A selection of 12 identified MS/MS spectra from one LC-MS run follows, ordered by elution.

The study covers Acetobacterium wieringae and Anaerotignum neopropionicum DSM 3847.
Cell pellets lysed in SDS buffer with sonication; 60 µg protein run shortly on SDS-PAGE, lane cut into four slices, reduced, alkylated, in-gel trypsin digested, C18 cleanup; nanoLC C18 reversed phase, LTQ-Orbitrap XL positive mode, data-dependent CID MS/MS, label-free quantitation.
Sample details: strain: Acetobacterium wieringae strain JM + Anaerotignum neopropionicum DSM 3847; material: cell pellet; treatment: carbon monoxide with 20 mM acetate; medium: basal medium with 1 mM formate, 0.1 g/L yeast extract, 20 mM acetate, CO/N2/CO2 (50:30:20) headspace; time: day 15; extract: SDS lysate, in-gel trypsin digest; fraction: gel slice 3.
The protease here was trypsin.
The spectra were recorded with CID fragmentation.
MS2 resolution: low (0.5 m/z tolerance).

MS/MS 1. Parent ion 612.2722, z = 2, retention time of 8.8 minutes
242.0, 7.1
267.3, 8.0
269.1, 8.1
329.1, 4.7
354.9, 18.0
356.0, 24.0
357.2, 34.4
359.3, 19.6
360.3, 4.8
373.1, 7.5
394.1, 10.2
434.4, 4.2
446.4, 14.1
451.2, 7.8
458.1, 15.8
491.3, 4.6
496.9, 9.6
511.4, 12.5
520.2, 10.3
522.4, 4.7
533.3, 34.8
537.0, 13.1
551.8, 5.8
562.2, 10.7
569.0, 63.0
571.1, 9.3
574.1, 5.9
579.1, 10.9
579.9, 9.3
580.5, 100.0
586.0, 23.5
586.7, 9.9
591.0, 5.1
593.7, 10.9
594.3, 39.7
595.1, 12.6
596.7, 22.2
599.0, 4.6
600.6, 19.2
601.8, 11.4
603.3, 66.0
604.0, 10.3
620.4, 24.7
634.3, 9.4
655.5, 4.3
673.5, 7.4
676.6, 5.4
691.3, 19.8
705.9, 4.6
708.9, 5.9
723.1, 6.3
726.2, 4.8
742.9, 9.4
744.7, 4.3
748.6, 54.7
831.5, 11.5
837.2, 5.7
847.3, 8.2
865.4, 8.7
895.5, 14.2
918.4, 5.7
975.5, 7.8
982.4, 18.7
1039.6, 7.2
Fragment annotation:
| m/z | ion |
|---|---|
| 359.3 | y_3 |
| 446.4 | y_4 |
| 620.4 | y_6 |
| 748.6 | y_8 |
| 895.5 | y_9 |
| 982.4 | y_10 |
| 1039.6 | y_11 |
| 569.0 | y_12(2+) |
| 242.0 | b_3 |
| 329.1 | b_4 |
| 865.4 | b_10 |
| 458.1 | b_5-H2O |
| 847.3 | b_10-H2O |
| 533.3 | y_5 or b_6 |
| 691.3 | y_7 or b_8 |
| 603.3 | prec-H2O(2+) |
| 360.3 | y_3+i |
Assignment: SPGSM(+15.99)GASSSPSR [confident, 99%]
Share of listed intensity explained: 40%
Source protein: Large ribosomal subunit protein uL3 (rplC, A0A1F2PKG9)
Position in protein: 142-154
Species: Acetobacterium wieringae

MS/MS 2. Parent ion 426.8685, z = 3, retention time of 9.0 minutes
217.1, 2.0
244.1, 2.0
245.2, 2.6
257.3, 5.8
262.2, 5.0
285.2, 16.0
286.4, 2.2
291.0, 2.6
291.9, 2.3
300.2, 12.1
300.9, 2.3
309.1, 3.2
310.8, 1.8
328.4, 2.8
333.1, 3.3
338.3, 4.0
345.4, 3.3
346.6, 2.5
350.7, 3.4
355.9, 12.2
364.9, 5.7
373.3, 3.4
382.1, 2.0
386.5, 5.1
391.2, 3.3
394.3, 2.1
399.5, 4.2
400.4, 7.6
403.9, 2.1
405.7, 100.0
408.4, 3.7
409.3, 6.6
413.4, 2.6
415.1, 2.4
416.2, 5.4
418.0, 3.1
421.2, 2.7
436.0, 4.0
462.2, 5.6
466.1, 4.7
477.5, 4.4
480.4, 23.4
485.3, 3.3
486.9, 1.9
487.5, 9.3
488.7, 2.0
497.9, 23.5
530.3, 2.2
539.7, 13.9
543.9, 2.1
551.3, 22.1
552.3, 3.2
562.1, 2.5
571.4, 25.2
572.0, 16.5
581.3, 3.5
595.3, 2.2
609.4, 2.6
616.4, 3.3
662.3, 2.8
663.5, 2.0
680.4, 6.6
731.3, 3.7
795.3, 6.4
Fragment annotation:
| m/z | ion |
|---|---|
| 262.2 | y_2 |
| 480.4 | y_4 |
| 551.3 | y_5 |
| 680.4 | y_6 |
| 795.3 | y_7 |
| 497.9 | y_9(2+) |
| 571.4 | y_10(2+) |
| 285.2 | b_2 |
| 300.2 | b_5(2+) |
| 245.2 | y_2-NH3 |
| 355.9 | b_6-H2O(2+) |
| 552.3 | y_5+i |
Assignment: HFAKDEAAM(+15.99)SR [confident, 99%]
Share of listed intensity explained: 35%
Source protein: Tetrahydromethanopterin S-methyltransferase subunit H (ACWI_08990, A0A1F2PL57)
Position in protein: 115-125
Species: Acetobacterium wieringae

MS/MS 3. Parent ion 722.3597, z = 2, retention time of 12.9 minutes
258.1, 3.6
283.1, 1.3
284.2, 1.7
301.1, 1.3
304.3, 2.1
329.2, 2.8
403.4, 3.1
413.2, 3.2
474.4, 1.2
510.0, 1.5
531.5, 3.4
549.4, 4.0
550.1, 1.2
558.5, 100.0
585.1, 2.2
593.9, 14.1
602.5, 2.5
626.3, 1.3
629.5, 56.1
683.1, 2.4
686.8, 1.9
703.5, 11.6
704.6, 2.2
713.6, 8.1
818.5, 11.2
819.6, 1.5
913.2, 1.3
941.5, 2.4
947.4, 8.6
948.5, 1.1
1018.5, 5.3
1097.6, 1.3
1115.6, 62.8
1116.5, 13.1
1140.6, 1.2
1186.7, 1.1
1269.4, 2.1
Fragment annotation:
| m/z | ion |
|---|---|
| 304.3 | y_2 |
| 403.4 | y_3 |
| 531.5 | y_4 |
| 602.5 | y_5 |
| 703.5 | y_6 |
| 818.5 | y_7 |
| 947.4 | y_8 |
| 1018.5 | y_9 |
| 1115.6 | y_10 |
| 558.5 | y_10(2+) |
| 593.9 | y_11(2+) |
| 629.5 | y_12(2+) |
| 258.1 | b_3 |
| 329.2 | b_4 |
| 626.3 | b_7 |
| 1140.6 | b_12 |
| 1269.4 | b_13 |
| 549.4 | y_10-H2O(2+) |
| 713.6 | prec-H2O(2+) |
| 704.6 | y_6+i |
| 819.6 | y_7+i |
| 948.5 | y_8+i |
| 1116.5 | y_10+i |
Assignment: ADAAPAEDTAKVER [confident, 99%]
Share of listed intensity explained: 93%
Source protein: Cystine-binding periplasmic protein (fliY, A0A136WCC0)
Position in protein: 28-41
Species: Anaerotignum neopropionicum

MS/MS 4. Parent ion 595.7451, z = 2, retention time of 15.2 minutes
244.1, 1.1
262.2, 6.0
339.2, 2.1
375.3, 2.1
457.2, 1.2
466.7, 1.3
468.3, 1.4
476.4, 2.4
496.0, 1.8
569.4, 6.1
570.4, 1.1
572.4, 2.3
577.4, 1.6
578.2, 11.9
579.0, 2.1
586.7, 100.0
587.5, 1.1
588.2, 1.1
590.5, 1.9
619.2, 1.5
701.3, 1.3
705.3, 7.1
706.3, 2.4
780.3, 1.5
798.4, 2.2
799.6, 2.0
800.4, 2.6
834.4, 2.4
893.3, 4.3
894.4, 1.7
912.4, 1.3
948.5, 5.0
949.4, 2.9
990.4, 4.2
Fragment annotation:
| m/z | ion |
|---|---|
| 572.4 | b_5 |
| 586.7 | prec-H2O(2+) |
Assignment: DQEAQEVGDEA [probable, 90%]
Share of listed intensity explained: 54%
Source protein: Large ribosomal subunit protein uL16 (rplP, A0A1F2PLU3)
Position in protein: 136-146
Species: Acetobacterium wieringae

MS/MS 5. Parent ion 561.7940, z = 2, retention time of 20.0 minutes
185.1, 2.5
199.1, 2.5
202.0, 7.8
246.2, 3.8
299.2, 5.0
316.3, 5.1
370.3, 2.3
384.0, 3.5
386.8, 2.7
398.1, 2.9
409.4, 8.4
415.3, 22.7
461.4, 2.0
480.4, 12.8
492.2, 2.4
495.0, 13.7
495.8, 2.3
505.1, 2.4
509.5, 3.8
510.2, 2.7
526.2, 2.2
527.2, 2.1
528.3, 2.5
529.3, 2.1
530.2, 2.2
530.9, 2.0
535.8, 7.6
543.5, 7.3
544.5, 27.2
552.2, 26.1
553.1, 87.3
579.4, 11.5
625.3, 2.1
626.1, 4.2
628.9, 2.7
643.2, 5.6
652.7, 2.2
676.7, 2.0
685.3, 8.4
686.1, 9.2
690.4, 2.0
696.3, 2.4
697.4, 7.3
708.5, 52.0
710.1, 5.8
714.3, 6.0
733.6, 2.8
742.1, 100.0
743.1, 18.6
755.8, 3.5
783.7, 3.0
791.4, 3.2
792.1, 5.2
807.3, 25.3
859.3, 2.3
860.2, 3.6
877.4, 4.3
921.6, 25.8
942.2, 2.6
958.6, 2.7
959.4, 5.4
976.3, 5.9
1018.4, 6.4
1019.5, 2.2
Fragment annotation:
| m/z | ion |
|---|---|
| 246.2 | y_2 |
| 409.4 | y_3 |
| 480.4 | y_4 |
| 579.4 | y_5 |
| 708.5 | y_6 |
| 807.3 | y_7 |
| 921.6 | y_8 |
| 202.0 | b_2 |
| 316.3 | b_3 |
| 415.3 | b_4 |
| 544.5 | b_5 |
| 643.2 | b_6 |
| 714.3 | b_7 |
| 877.4 | b_8 |
| 690.4 | y_6-H2O |
| 185.1 | b_2-NH3 |
| 299.2 | b_3-NH3 |
| 625.3 | b_6-H2O |
| 696.3 | b_7-H2O |
| 697.4 | b_7-NH3 |
| 958.6 | b_9-H2O |
| 959.4 | b_9-NH3 |
| 553.1 | prec-H2O(2+) |
Assignment: NSNVEVAYVK [confident, 99%]
Share of listed intensity explained: 54%
Source protein: Ethanolamine utilization microcompartment protein EutL (eutL, A0A1F2PE57)
Position in protein: 57-66
Species: Acetobacterium wieringae

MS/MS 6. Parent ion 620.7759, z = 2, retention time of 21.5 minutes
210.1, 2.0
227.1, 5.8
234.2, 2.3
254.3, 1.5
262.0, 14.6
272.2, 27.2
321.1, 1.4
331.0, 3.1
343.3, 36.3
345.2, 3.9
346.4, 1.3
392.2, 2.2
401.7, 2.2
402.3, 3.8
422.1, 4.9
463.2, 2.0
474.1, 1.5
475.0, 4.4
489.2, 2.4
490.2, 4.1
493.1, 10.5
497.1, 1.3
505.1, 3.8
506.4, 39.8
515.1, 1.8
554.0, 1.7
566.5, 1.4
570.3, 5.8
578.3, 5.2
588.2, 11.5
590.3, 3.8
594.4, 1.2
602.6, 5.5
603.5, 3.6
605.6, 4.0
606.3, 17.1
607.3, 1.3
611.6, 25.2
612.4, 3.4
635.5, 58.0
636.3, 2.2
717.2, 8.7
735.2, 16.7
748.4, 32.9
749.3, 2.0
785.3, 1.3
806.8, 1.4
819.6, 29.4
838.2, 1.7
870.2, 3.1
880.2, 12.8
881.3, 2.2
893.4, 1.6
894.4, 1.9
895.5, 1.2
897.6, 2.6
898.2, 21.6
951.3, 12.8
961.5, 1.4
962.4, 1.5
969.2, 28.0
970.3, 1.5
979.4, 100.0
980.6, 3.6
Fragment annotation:
| m/z | ion |
|---|---|
| 272.2 | y_2 |
| 343.3 | y_3 |
| 506.4 | y_4 |
| 635.5 | y_5 |
| 748.4 | y_6 |
| 819.6 | y_7 |
| 979.4 | y_8 |
| 490.2 | y_8(2+) |
| 570.3 | y_9(2+) |
| 262.0 | b_2 |
| 422.1 | b_3 |
| 493.1 | b_4 |
| 606.3 | b_5 |
| 735.2 | b_6 |
| 898.2 | b_7 |
| 969.2 | b_8 |
| 489.2 | y_4-NH3 |
| 475.0 | b_4-H2O |
| 588.2 | b_5-H2O |
| 717.2 | b_6-H2O |
| 880.2 | b_7-H2O |
| 951.3 | b_8-H2O |
| 234.2 | a_2 |
| 578.3 | a_5 |
| 611.6 | prec-H2O(2+) |
| 607.3 | b_5+i |
| 636.3 | y_5+i |
| 749.3 | y_6+i |
| 881.3 | b_7-H2O+i |
| 970.3 | b_8+i |
| 980.6 | y_8+i |
Assignment: TC(+57.02)C(+57.02)AIEYAPR [confident, 99%]
Share of listed intensity explained: 87%
Source protein: AB hydrolase superfamily protein YdjP (ydjP, A0A1F2PCB4)
Position in protein: 146-155
Species: Acetobacterium wieringae

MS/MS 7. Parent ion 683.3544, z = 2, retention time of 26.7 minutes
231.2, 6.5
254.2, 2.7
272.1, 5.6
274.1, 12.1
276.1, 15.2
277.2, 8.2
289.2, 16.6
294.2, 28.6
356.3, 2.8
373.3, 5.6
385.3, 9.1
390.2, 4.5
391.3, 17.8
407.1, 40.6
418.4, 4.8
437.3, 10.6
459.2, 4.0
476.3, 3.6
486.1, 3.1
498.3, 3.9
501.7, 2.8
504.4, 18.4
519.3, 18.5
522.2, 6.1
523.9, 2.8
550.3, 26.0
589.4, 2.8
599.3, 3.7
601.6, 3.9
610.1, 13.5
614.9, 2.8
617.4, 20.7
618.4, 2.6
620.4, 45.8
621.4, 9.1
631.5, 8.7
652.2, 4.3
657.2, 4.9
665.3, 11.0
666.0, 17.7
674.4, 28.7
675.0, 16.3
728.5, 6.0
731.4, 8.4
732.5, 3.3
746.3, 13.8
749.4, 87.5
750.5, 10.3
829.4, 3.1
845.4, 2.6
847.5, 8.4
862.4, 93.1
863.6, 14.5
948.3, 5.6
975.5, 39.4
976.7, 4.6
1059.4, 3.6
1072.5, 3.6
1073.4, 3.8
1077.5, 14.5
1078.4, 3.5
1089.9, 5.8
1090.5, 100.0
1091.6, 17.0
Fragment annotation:
| m/z | ion |
|---|---|
| 289.2 | y_2 |
| 519.3 | y_4 |
| 620.4 | y_5 |
| 749.4 | y_6 |
| 862.4 | y_7 |
| 975.5 | y_8 |
| 1090.5 | y_9 |
| 610.1 | y_10(2+) |
| 276.1 | b_2 |
| 391.3 | b_3 |
| 504.4 | b_4 |
| 617.4 | b_5 |
| 746.3 | b_6 |
| 847.5 | b_7 |
| 1077.5 | b_9 |
| 272.1 | y_2-NH3 |
| 731.4 | y_6-H2O |
| 845.4 | y_7-NH3 |
| 1072.5 | y_9-H2O |
| 373.3 | b_3-H2O |
| 599.3 | b_5-H2O |
| 728.5 | b_6-H2O |
| 829.4 | b_7-H2O |
| 476.3 | a_4 |
| 589.4 | a_5 |
| 674.4 | prec-H2O(2+) |
| 618.4 | b_5+i |
| 621.4 | y_5+i |
| 732.5 | y_6-H2O+i |
| 750.5 | y_6+i |
| 863.6 | y_7+i |
| 976.7 | y_8+i |
| 1078.4 | b_9+i |
| 1091.6 | y_9+i |
Assignment: FKDILETTENR [confident, 99%]
Share of listed intensity explained: 71%
Source protein: Small ribosomal subunit protein uS4 (rpsD, A0A1F2PLW5)
Position in protein: 158-168
Species: Acetobacterium wieringae

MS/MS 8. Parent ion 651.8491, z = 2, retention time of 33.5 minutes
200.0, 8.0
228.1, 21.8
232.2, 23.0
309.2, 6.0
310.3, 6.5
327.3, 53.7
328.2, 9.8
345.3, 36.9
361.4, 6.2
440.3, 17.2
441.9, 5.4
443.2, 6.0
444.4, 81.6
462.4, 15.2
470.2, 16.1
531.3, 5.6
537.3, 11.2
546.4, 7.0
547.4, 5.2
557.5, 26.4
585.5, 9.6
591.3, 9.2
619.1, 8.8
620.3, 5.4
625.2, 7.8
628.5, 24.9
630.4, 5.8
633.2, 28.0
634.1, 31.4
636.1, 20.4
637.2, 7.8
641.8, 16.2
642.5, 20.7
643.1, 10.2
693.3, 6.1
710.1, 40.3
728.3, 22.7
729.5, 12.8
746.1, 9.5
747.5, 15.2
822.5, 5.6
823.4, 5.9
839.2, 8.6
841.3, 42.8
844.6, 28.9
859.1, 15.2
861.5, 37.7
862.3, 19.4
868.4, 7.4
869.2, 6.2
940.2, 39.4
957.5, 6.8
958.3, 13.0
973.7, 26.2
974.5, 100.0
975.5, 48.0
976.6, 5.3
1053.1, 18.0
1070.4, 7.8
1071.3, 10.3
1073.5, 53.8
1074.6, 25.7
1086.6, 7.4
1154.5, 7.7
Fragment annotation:
| m/z | ion |
|---|---|
| 232.2 | y_2 |
| 345.3 | y_3 |
| 444.4 | y_4 |
| 557.5 | y_5 |
| 628.5 | y_6 |
| 844.6 | y_8 |
| 973.7 | y_9 |
| 1086.6 | y_10 |
| 327.3 | y_3-H2O |
| 728.3 | b_7-H2O |
| 546.4 | a_5 |
| 643.1 | prec-H2O(2+) |
Assignment: ESIEDTAIVLGR [confident, 99%]
Share of listed intensity explained: 28%

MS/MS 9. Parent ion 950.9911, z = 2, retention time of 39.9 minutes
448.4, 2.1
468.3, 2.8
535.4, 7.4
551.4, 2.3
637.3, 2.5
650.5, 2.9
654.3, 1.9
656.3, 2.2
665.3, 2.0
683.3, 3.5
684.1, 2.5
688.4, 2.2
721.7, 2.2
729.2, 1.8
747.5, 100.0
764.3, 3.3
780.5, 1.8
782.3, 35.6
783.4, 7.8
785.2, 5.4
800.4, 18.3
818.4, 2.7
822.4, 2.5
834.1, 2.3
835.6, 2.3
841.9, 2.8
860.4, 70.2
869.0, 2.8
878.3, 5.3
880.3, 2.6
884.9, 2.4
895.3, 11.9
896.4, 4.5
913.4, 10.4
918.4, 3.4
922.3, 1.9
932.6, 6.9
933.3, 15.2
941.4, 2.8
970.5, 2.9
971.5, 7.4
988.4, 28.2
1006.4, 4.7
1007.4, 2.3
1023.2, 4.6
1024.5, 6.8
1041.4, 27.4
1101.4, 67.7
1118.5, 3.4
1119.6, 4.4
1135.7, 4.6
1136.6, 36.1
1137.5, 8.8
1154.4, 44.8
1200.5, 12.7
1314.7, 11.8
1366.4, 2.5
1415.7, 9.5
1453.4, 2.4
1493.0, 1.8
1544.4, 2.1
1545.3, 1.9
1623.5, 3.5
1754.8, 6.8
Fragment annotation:
| m/z | ion |
|---|---|
| 535.4 | y_5 |
| 747.5 | y_7 |
| 860.4 | y_8 |
| 988.4 | y_9 |
| 1101.4 | y_10 |
| 551.4 | y_10(2+) |
| 1200.5 | y_11 |
| 1314.7 | y_12 |
| 1415.7 | y_13 |
| 822.4 | y_15(2+) |
| 800.4 | b_7 |
| 913.4 | b_8 |
| 1041.4 | b_9 |
| 1154.4 | b_10 |
| 729.2 | y_7-H2O |
| 970.5 | y_9-H2O |
| 468.3 | b_4-H2O |
| 683.3 | b_6-H2O |
| 782.3 | b_7-H2O |
| 895.3 | b_8-H2O |
| 1024.5 | b_9-NH3 |
| 1136.6 | b_10-H2O |
Assignment: EQVETNVLQLPDSGLMK [confident, 99%]
Share of listed intensity explained: 77%
Source protein: RNA-binding protein KhpB (khpB, A0A1F2PIQ6)
Position in protein: 28-44
Species: Acetobacterium wieringae

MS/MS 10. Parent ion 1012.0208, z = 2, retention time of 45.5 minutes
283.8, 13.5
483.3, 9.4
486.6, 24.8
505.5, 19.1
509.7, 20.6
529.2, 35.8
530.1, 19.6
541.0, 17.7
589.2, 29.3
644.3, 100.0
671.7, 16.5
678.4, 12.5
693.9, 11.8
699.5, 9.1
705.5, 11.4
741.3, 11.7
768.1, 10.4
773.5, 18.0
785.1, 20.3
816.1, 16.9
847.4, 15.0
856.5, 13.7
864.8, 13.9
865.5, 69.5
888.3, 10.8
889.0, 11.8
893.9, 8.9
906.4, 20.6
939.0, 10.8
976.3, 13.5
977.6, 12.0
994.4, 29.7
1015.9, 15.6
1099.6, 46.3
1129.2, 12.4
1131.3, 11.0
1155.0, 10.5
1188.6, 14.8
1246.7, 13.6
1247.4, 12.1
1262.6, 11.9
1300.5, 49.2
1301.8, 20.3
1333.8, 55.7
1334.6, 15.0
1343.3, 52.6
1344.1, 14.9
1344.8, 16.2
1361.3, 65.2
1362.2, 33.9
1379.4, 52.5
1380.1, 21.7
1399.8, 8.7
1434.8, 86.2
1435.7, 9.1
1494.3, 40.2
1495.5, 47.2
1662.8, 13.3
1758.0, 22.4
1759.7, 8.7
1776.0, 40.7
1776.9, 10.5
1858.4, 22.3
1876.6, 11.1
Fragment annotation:
| m/z | ion |
|---|---|
| 529.2 | y_5 |
| 644.3 | y_6 |
| 856.5 | y_8 |
| 1099.6 | y_10 |
| 1246.7 | y_11 |
| 1333.8 | y_12 |
| 1434.8 | y_13 |
| 589.2 | b_6 |
| 1379.4 | b_13 |
| 1662.8 | b_16 |
| 1776.0 | b_17 |
| 816.1 | y_15-H2O(2+) |
| 906.4 | b_9-H2O |
| 1262.6 | b_12-H2O |
| 1758.0 | b_17-H2O |
| 1435.7 | y_13+i |
| 1776.9 | b_17+i |
Assignment: DSTATITSFDQLVDPAITK [confident, 99%]
Share of listed intensity explained: 38%
Source protein: Molybdate ABC transporter substrate-binding protein (modA, A0A1F2PMD5)
Position in protein: 126-144
Species: Acetobacterium wieringae

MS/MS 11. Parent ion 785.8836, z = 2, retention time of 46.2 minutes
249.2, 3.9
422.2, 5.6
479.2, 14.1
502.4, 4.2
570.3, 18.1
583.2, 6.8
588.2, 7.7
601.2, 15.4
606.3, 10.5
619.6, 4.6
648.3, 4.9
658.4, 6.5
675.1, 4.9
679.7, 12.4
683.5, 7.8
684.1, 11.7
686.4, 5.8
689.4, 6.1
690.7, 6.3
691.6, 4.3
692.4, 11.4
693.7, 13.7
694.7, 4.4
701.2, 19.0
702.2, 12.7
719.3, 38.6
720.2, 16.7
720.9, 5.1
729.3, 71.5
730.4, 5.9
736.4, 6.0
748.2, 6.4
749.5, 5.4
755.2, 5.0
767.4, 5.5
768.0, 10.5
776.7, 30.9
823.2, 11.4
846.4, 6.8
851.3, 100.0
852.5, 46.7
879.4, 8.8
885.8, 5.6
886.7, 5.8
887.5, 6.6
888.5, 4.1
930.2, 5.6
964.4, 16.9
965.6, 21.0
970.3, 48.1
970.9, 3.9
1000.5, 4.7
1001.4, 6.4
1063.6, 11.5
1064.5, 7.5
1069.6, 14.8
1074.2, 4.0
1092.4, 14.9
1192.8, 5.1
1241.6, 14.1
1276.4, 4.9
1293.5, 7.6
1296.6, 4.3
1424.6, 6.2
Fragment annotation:
| m/z | ion |
|---|---|
| 422.2 | y_3 |
| 479.2 | y_4 |
| 692.4 | y_6 |
| 823.2 | y_7 |
| 970.3 | y_8 |
| 1069.6 | y_9 |
| 1241.6 | y_11 |
| 601.2 | b_6 |
| 748.2 | b_7 |
| 879.4 | b_8 |
| 1092.4 | b_10 |
| 1296.6 | b_12 |
| 1424.6 | b_13 |
| 583.2 | b_6-H2O |
| 851.3 | a_8 |
| 776.7 | prec-H2O(2+) |
Assignment: TDLGDVFMNVGFQK [confident, 99%]
Share of listed intensity explained: 38%

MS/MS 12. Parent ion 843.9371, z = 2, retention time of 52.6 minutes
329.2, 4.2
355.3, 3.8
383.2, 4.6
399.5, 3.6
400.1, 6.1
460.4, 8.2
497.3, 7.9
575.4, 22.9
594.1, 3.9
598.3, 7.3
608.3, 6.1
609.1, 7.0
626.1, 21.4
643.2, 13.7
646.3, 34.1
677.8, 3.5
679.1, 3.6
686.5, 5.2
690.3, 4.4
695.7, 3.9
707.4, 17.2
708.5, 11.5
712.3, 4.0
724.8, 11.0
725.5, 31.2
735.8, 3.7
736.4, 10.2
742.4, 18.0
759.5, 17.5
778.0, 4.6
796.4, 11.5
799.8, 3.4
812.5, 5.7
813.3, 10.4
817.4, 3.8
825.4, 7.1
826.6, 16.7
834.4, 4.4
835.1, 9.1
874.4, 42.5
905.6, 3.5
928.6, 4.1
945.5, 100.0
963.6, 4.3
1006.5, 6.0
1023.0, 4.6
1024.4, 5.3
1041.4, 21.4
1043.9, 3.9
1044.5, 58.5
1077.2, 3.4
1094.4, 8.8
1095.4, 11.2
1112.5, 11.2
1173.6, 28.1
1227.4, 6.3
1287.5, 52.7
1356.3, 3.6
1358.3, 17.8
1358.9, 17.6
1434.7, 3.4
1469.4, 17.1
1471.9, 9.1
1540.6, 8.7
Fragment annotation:
| m/z | ion |
|---|---|
| 460.4 | y_4 |
| 575.4 | y_5 |
| 646.3 | y_6 |
| 759.5 | y_7 |
| 874.4 | y_8 |
| 945.5 | y_9 |
| 1044.5 | y_10 |
| 1173.6 | y_11 |
| 1287.5 | y_12 |
| 1358.9 | y_13 |
| 1471.9 | y_14 |
| 736.4 | y_14(2+) |
| 329.2 | b_3 |
| 400.1 | b_4 |
| 643.2 | b_6 |
| 742.4 | b_7 |
| 813.3 | b_8 |
| 1041.4 | b_10 |
| 1112.5 | b_11 |
| 1540.6 | b_15 |
| 383.2 | b_4-NH3 |
| 497.3 | b_5-NH3 |
| 626.1 | b_6-NH3 |
| 725.5 | b_7-NH3 |
| 796.4 | b_8-NH3 |
| 1024.4 | b_10-NH3 |
| 1094.4 | b_11-H2O |
| 1095.4 | b_11-NH3 |
| 835.1 | prec-H2O(2+) |
Assignment: TNLANEVADLADEIAK [confident, 99%]
Share of listed intensity explained: 73%
Source protein: Sporulation initiation inhibitor protein Soj (soj_2, A0A136WJ40)
Position in protein: 186-201
Species: Anaerotignum neopropionicum